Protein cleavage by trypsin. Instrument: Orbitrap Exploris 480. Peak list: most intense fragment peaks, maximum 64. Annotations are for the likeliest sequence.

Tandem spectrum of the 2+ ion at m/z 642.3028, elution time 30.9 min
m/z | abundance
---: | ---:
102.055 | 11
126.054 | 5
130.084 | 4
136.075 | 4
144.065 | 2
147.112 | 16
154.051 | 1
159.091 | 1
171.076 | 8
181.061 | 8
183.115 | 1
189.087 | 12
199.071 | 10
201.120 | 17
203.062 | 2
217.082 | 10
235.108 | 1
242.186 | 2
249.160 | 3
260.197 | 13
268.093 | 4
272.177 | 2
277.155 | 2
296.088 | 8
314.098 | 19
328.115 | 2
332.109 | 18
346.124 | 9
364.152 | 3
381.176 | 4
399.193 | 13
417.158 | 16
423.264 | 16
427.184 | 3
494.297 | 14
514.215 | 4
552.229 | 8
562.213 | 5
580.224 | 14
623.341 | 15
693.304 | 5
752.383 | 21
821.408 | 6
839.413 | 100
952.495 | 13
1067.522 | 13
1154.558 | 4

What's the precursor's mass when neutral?
1282.591 Da, the result of (m/z minus 1.00728) times 2.

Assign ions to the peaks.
{"839.413": "y7", "752.383": "y6", "314.098": "b3-H2O", "332.109": "b3", "147.112": "y1", "417.158": "int(SEEA)", "423.264": "y3", "623.341": "y5", "494.297": "y4", "952.495": "y8", "1067.522": "y9", "260.197": "y2", "189.087": "a2", "102.055": "a1", "199.071": "b2-H2O", "217.082": "b2", "346.124": "int(SEE)", "821.408": "y7-H2O", "130.084": "y1-NH3", "1154.558": "y10", "136.075": "Imm-Y", "514.215": "b5-H2O", "427.184": "b4-H2O", "364.152": "int(EAY)", "249.160": "int(YI-CO)", "277.155": "int(YI)", "328.115": "int(SEE-H2O)", "242.186": "y2-H2O", "235.108": "int(AY)"}

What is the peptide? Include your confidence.
ESDISEEAYIK, 99%

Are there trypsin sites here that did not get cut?
Zero.